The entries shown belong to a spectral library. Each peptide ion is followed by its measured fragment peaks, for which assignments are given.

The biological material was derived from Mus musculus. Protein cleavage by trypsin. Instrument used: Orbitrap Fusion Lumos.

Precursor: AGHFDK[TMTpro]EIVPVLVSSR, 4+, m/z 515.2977
110.071 20 immonium H
158.092 7 y1-17
169.133 28 int VP-28
172.086 6
175.118 21 y1
183.055 33
197.128 18 int VP
230.170 8
233.179 7
245.123 6 y2-17
262.150 9 y2
266.124 21 b3
293.177 13
305.164 15
305.214 14 intact tag
310.212 10 int IVP
319.653 6
321.208 19
323.224 22
332.154 6 y3-17
349.182 25 y3
379.232 9 y7(2+)
382.723 5
385.199 5
388.288 10
399.209 10
418.296 7
445.246 6
448.251 42 y4
451.319 10
452.282 11
471.757 6 b6-18(2+)
482.983 5
497.293 7
506.833 18
509.766 9
528.252 19
533.325 21
536.279 14 b7-18(2+)
561.334 89 y5
565.364 7
579.318 6
582.392 17
592.821 6 b8-18(2+)
634.372 6
637.363 7
656.309 38
660.403 19 y6
662.367 56
695.446 7
757.455 66 y7
769.393 17
775.451 36
781.437 14
824.445 8 int FDK[TMTpro]E
888.538 6
960.521 23 b6
1029.348 7
1061.569 20 a7
1089.562 100 b7
1174.652 21 a8
1202.647 52 b8
1301.714 28 b9
1543.941 29
Assignment confidence: confident

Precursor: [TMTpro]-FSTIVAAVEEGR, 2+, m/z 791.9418
110.464 6
117.834 5
122.806 5
125.252 5
141.550 6
148.324 7
174.777 7
175.119 15 y1
178.300 10
187.923 8
189.902 7
191.143 6
193.938 8
215.113 8 y2-17
228.274 6
230.170 8
232.140 28 y2
234.662 7
265.208 7
273.149 7
305.213 12 intact tag
361.182 34 y3
387.699 8
424.288 17 a1
426.761 16
449.917 8
452.281 20 b1
462.280 11
539.313 11 b2
556.440 9
640.362 15 b3
717.622 8
731.367 15 y7
753.445 22 b4
830.434 14 y8
852.512 24 b5
886.855 10
923.557 17 b6
946.358 8
994.581 14 b7
1131.598 46 y11
1278.665 12
1351.714 12
1410.737 18
1421.736 43
1422.738 100
1456.756 16
Assignment confidence: confident

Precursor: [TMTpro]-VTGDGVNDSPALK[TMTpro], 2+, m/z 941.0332
230.170 45
233.180 17
256.129 6 int SPA
274.103 4 int TGD
305.214 49 intact tag
321.209 4
335.243 5
376.287 36 a1
388.287 12
404.282 83 b1
417.236 4
418.299 8
444.511 4
451.319 100 y1
505.330 31 b2
510.478 4
515.322 5
543.949 4
562.351 12 b3
564.403 48 y2
577.374 8
579.375 5
635.440 6 y3
663.395 4
677.378 77 b4
717.497 17
719.502 16
732.492 96 y4
734.399 27 b5
768.386 4
801.512 5 y5-18
805.471 19 a6
819.523 82 y5
833.468 34 b6
880.353 5
934.550 20 y6
947.510 17 b7
1044.543 5
1045.524 7
1047.576 4
1048.593 22 y7
1062.534 66 b8
1121.575 6 a9
1131.560 12 b9-18
1149.568 44 b9
1187.662 5 y9-17
1204.682 37 y9
1228.589 5
1316.636 5
1317.654 25 b11
1319.694 6
1376.727 6 y11
1430.738 22 b12
1477.775 20 y12
1569.783 5
1576.838 7
1651.906 7
1703.893 8
1705.910 7
1708.905 11
1709.929 8
1719.916 12
1720.913 31
1863.045 9
Assignment confidence: confident

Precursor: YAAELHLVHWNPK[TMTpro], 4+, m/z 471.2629
110.071 27 immonium H
115.086 5 int AA-28
119.049 10
136.076 100 immonium Y
143.081 7 int AA
147.044 6
159.091 35 immonium W
170.060 2
173.092 4 int AE-28
175.119 2
201.065 29
201.086 5 int AE
207.113 21 a2
214.097 2
218.092 2
223.155 3 int LH-28
230.170 5
235.107 7 b2
237.134 3 int VH
251.150 8 int LH
272.124 6 int AAE
284.103 5
287.087 2
301.130 2 int WN
305.214 8 intact tag
323.224 5
324.145 3 int HW
332.208 3
350.218 6 int HLV
364.234 3 int LHL
380.192 2 int ELH
388.288 6
406.262 4
438.189 3 int HWN
440.281 2
451.230 4 int AELH
451.319 27 y1
487.276 2 int HLVH
522.266 4
547.369 2
548.372 70 y2
553.329 4
564.311 5
628.362 8
635.350 6
648.385 2
650.339 2
654.377 4
662.414 8 y3
663.380 3
673.376 2
734.418 6
742.439 9
772.446 2
787.399 5
798.412 2 b7
800.437 5
843.480 3
848.492 3 y4
871.475 6
897.479 3 b8
941.622 4
985.549 5 y5
1335.763 2
Assignment confidence: confident